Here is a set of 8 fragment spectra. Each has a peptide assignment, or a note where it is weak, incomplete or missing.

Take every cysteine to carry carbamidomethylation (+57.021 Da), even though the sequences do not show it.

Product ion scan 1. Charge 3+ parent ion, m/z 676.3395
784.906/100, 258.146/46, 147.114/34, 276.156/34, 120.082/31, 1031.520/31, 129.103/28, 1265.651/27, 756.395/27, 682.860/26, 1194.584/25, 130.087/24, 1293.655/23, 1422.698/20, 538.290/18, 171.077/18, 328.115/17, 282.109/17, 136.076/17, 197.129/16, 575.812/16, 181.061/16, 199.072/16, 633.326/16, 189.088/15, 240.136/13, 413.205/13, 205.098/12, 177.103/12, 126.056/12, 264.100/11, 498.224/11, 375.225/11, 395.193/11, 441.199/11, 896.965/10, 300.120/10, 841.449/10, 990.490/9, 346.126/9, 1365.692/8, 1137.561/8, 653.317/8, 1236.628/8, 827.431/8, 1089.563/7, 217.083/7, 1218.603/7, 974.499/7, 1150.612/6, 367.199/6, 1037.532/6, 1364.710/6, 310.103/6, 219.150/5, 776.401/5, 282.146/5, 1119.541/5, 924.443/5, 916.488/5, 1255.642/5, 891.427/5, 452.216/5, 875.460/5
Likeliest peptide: EST(+27.99)LGFVDLLRDDYVEK
Chance of being right: 80%
Next best: n/a
Ion assignments:
imm F: 120.08
y1-H2O: 129.10
y1-NH3: 130.09
imm Y: 136.08
y1: 147.11
int GF-CO: 177.10
a2: 189.09
b2-H2O: 199.07
int GF: 205.10
b2: 217.08
y2-H2O: 258.15
y2: 276.16
b3-H2O: 328.12
b3: 346.13
y3: 375.23
b4-H2O: 441.20
b5-H2O: 498.22
y4: 538.29
y9^2+: 575.81
y10^2+: 633.33
y5: 653.32
y11^2+: 682.86
y12^2+: 756.40
y13^2+: 784.91
y14^2+: 841.45
y15-H2O^2+: 896.97
y7: 924.44
b9: 990.49
y8: 1037.53
y9: 1150.61
y10: 1265.65
y11: 1364.71

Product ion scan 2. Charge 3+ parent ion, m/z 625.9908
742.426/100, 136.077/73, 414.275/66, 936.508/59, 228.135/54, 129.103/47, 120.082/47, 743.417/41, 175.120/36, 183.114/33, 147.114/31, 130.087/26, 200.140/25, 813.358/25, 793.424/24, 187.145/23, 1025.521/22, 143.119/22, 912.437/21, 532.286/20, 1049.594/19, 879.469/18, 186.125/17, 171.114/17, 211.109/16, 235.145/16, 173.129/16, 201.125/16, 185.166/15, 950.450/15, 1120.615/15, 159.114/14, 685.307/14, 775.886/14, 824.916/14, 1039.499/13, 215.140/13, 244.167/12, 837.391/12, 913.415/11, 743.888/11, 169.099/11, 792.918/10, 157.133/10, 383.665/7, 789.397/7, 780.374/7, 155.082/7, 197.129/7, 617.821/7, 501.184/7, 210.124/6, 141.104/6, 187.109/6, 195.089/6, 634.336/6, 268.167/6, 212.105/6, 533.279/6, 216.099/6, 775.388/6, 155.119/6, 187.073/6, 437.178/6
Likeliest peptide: INVN(-17.03)GGAM(+15.99)AIGHPLGATGAR
Chance of being right: 70%
Next best: n/a
Ion assignments:
y1: 175.12
a2: 200.14
b2-H2O: 210.12
b2-NH3: 211.11
b2: 228.14
int PLG: 268.17
y6: 532.29
y13^2+: 634.34
y8: 742.43
y17^2+: 775.39
y18-CH4SO^2+: 792.92
y18^2+: 824.92
y10: 936.51
y11: 1049.59
y12: 1120.62

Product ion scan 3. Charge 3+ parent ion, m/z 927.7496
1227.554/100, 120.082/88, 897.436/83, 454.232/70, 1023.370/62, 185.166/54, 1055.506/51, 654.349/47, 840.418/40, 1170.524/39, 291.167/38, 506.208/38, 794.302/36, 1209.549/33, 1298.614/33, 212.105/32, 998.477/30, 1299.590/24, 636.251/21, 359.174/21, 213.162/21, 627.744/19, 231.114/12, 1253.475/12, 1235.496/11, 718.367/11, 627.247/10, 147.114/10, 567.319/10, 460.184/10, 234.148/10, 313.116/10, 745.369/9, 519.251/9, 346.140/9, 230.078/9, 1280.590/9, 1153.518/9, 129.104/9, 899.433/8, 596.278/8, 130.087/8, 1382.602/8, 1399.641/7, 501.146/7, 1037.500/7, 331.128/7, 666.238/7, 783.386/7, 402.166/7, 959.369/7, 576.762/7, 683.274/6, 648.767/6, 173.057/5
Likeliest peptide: VIPNFM(+15.99)CQGGDFTAGN(+0.98)GTGGESIYGSK
Chance of being right: 98%
Next best: n/a
Mass error: +7.6 ppm; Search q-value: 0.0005; Residues whose order the peaks leave open: V1-I2, P3-M6, C7-D11
Ion assignments:
imm F: 120.08
y1-H2O: 129.10
y1-NH3: 130.09
y1: 147.11
int GD: 173.06
a2: 185.17
int PN: 212.11
b2: 213.16
int GGD: 230.08
y2: 234.15
y3: 291.17
int GN(+0.98)GT: 331.13
int PNF: 359.17
y4: 454.23
int PNFM(+15.99): 506.21
y11-H2O^2+: 519.25
y5: 567.32
y12-H2O^2+: 576.76
y6: 654.35
int PNFM(+15.99)C: 666.24
b6: 718.37
y7: 783.39
int PNFM(+15.99)CQ: 794.30
y8: 840.42
y9: 897.44
y10: 998.48
y11-H2O: 1037.50
y11: 1055.51
y12-NH3: 1153.52
y12: 1170.52
y13-H2O: 1209.55
y13: 1227.55
b11: 1235.50
y14-H2O: 1280.59
y14: 1298.61
b12: 1382.60
y15: 1399.64

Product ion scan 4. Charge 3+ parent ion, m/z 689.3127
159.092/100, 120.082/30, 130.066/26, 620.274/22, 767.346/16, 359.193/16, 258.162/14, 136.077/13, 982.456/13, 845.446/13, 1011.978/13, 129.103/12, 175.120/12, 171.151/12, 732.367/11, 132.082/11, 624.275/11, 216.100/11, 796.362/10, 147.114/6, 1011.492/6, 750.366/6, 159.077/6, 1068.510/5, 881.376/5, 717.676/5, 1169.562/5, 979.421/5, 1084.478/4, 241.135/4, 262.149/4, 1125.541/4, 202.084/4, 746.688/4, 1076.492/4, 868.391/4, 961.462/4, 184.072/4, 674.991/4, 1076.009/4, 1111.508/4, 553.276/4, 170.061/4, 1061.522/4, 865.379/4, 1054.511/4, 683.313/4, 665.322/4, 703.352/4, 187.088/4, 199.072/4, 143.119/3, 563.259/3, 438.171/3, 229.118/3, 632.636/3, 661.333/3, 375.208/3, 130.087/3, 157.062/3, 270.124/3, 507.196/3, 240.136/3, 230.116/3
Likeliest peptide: M(+15.99)E(-18.01)TFLFTSESVNEGHPDK
Chance of being right: 40%
Next best: M(+15.99)ET(-18.01)FLFTSESVNEGHPDK (35%); M(+15.99)ETFLFTS(-18.01)ESVNEGHPDK (5%); M(+15.99)ETFLFT(-18.01)SESVNEGHPDK (5%)
Positional isomers that this scan does not fully resolve.
Ion assignments, taking the likeliest candidate:
imm F: 120.08
y1-H2O: 129.10
y1-NH3: 130.09
y1: 147.11
y3: 359.19
b4: 507.20
y5: 553.28
b5: 620.27
prec-H2O^3+: 683.31
b6-CH4SO: 703.35
b6: 767.35
y7: 796.36
b7: 868.39
y9: 982.46
b9: 1084.48
y10: 1111.51

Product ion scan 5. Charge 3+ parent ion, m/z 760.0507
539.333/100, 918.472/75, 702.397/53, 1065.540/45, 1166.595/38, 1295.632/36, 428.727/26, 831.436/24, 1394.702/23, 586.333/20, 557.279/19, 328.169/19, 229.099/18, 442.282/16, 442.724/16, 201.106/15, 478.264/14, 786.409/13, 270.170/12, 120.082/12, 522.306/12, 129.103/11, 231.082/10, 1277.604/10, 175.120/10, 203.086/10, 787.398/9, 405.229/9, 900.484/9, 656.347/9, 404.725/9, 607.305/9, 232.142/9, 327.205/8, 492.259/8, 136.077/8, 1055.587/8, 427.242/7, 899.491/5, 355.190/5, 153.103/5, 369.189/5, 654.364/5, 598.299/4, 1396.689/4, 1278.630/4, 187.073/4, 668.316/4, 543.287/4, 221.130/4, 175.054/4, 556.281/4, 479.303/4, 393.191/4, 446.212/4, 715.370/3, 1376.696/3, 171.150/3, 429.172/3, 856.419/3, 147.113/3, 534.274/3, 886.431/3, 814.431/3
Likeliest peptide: M(+15.99)T(-18.01)PTKPMVVETFSEYPPLGR
Chance of being right: 55%
Next best: M(+15.99)TPT(-18.01)KPMVVETFSEYPPLGR (25%)
Positional isomers that this scan does not fully resolve.
Ion assignments, taking the likeliest candidate:
imm F: 120.08
imm Y: 136.08
y1: 175.12
a2: 203.09
b2: 231.08
y2: 232.14
y5^2+: 270.17
int PTK: 327.21
int PMV: 328.17
b7^2+: 393.19
int PMVV: 427.24
y4: 442.28
b8^2+: 442.72
b9^2+: 492.26
y5-NH3: 522.31
y5: 539.33
int PMVVE: 556.28
b5: 557.28
b11-H2O^2+: 598.30
b11^2+: 607.31
int PTKPMV: 654.36
y6: 702.40
y7: 831.44
y8: 918.47
y9: 1065.54
y10: 1166.60
y11: 1295.63
y12-H2O: 1376.70
y12: 1394.70

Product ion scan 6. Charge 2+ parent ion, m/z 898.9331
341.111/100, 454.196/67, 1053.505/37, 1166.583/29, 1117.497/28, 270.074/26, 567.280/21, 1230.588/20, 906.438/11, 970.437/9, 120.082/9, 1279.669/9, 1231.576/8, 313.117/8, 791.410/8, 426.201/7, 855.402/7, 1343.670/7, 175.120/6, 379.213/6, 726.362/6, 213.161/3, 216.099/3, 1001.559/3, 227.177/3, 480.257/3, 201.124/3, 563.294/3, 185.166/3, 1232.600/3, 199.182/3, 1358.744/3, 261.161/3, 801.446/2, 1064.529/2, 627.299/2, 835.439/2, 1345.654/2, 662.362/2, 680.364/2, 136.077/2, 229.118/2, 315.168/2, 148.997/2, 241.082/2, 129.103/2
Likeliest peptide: DN(-17.03)GALLIFDEVM(+15.99)TGFR
Chance of being right: 70%
Next best: n/a
Ion assignments:
imm F: 120.08
y1: 175.12
int LL-CO: 199.18
int EV-CO: 201.12
int LL: 227.18
int EV: 229.12
int IF: 261.16
b3: 270.07
a4: 313.12
b4: 341.11
y3: 379.21
a5: 426.20
b5: 454.20
y4: 480.26
y5-CH4SO: 563.29
b6: 567.28
y5: 627.30
b7-H2O: 662.36
b7: 680.36
y6: 726.36
y7-CH4SO: 791.41
y7: 855.40
y8-CH4SO: 906.44
y8: 970.44
b10-H2O: 1053.51
y9: 1117.50
y10-CH4SO: 1166.58
y10: 1230.59
y11-CH4SO: 1279.67
y11: 1343.67

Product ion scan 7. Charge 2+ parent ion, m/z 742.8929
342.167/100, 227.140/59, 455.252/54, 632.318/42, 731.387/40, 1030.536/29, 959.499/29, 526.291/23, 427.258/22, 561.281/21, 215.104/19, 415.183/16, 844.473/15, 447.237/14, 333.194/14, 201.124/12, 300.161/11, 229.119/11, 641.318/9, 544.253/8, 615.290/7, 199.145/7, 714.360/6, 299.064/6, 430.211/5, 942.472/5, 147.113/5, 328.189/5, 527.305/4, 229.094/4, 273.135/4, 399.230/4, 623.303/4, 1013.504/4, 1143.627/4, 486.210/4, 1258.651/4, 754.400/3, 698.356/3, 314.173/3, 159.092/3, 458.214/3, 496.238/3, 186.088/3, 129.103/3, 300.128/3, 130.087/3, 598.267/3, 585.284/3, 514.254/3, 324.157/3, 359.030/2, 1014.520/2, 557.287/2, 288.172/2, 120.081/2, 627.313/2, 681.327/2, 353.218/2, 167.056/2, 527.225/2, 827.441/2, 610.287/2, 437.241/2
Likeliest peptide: (+27.99)-VVDLADIVANNWK
Chance of being right: 90%
Next best: n/a
Mass error: +2.8 ppm; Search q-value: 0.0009; Residues whose order the peaks leave open: V1-V2
Ion assignments:
y1-H2O: 129.10
y1-NH3: 130.09
y1: 147.11
imm W: 159.09
int AN: 186.09
a2: 199.15
int DL-CO: 201.12
int VD: 215.10
b2: 227.14
int NN: 229.09
int DL: 229.12
a3: 314.17
b3-H2O: 324.16
int VDL: 328.19
y2: 333.19
b3: 342.17
int DLAD: 415.18
a4: 427.26
y3-NH3: 430.21
b4-H2O: 437.24
y3: 447.24
b4: 455.25
int ANNW: 486.21
b5: 526.29
y4-NH3: 544.25
y4: 561.28
y5-NH3: 615.29
b6-H2O: 623.30
y5: 632.32
b6: 641.32
y6-NH3: 714.36
y6: 731.39
b7: 754.40
y7-NH3: 827.44
y7: 844.47
y8-NH3: 942.47
y8: 959.50
y9-NH3: 1013.50
y9: 1030.54
y10: 1143.63
y11: 1258.65

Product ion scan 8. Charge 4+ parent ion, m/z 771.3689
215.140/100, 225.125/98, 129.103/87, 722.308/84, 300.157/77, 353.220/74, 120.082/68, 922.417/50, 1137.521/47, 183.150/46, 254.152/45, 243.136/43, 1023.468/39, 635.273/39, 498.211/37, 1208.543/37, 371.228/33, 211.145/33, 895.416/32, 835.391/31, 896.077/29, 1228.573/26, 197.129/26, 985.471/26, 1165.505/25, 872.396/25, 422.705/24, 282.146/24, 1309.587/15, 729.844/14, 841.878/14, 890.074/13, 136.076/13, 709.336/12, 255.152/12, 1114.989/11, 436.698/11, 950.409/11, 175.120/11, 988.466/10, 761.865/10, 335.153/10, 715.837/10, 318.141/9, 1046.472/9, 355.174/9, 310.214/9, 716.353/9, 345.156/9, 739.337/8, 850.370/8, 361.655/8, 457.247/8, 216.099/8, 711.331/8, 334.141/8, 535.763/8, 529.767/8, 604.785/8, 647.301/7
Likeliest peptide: ELGVPIVM(+15.99)HDYLT(+27.99)GGFTANTSLSHYCR
Chance of being right: 60%
Next best: ELGVPIVM(+15.99)HDYLTGGFT(+27.99)ANTSLSHYCR (20%)
Positional isomers that this scan does not fully resolve.
Ion assignments, taking the likeliest candidate:
imm F: 120.08
imm Y: 136.08
y1: 175.12
int PI-CO: 183.15
int VP: 197.13
int PI: 211.15
a2: 215.14
int NT: 216.10
b2-H2O: 225.13
b2: 243.14
int GVP: 254.15
b3-H2O: 282.15
b3: 300.16
int VPI: 310.21
y4^2+: 318.14
y2: 335.15
y5^2+: 361.66
int PIVM(+15.99): 457.25
y3: 498.21
y10^2+: 604.79
y4: 635.27
int PIVM(+15.99)HD: 709.34
y5: 722.31
y6: 835.39
y15-NH3^2+: 841.88
y15^2+: 850.37
y23^3+: 895.42
y7: 922.42
y17^2+: 988.47
y8: 1023.47
y9: 1137.52
y10: 1208.54
y11: 1309.59

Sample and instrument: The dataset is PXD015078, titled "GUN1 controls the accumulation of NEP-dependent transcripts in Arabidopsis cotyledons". Organism of origin: Arabidopsis thaliana. Soluble protein extracts from 6-day-old seedlings grown on plates with or without the plastid translation inhibitor lincomycin were analysed by DDA proteomics to find chloroplast transit peptide fragments. Wild type and gun1 mutants were compared; the runs here are wild type (Col-0) only. The proteins had been digested by trypsin. Recorded on Q Exactive.